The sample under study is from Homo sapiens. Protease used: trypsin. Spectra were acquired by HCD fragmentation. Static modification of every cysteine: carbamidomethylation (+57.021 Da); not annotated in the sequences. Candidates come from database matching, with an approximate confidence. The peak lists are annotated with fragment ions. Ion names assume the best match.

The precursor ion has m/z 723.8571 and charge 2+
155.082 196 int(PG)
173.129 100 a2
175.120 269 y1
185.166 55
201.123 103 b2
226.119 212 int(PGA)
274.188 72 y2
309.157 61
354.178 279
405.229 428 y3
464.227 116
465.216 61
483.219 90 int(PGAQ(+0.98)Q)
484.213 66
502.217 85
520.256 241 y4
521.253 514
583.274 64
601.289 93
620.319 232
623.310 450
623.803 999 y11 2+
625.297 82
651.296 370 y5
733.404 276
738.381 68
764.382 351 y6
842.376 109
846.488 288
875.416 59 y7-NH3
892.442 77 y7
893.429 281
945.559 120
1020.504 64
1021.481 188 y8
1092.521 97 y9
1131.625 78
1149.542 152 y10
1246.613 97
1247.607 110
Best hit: LSPGAQ(+0.98)QLMDMVR 50%; LSPGAQQ(+0.98)LMDMVR 45%
Localization is not certain.
Taxon: Homo sapiens
Neutral mass: 1445.700 Da